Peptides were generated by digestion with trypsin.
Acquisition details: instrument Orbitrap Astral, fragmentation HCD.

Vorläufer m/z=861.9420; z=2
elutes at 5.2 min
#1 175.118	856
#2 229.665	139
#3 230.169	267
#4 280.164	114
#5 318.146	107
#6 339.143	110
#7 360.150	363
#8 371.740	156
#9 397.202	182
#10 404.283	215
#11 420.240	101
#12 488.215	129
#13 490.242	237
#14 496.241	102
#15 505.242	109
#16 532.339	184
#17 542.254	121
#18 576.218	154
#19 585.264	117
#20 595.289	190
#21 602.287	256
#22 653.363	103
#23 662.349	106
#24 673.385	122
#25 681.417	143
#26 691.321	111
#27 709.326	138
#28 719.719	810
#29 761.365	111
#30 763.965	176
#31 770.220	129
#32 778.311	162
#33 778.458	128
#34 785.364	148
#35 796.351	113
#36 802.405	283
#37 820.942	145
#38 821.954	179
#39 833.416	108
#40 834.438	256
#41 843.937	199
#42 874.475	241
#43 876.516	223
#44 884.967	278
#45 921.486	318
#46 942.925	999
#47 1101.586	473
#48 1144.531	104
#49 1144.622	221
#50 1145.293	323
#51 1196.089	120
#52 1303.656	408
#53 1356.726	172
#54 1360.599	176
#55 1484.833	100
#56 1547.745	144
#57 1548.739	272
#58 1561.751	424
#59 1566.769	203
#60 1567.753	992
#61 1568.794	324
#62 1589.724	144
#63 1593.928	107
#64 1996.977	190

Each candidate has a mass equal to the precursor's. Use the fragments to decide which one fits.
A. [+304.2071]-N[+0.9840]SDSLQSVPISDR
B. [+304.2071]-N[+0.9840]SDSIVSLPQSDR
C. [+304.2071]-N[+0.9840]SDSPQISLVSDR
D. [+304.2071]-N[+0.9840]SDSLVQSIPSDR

Answer: B
The counts of b and y ions that match are 5 for A, 9 for B, 5 for C and 7 for D.

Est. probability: 99%
Peaks accounted for: {"175.118": "y1+", "1101.586": "y10+", "1303.656": "y12+", "360.150": "y3-NH3+", "921.486": "b6+", "802.405": "y7+", "602.287": "y5+", "490.242": "b2-NH3+", "709.326": "b4+", "488.215": "y4-NH3+", "585.264": "y5-NH3+", "691.321": "b4-H2O+", "505.242": "y4+", "420.240": "b1+"}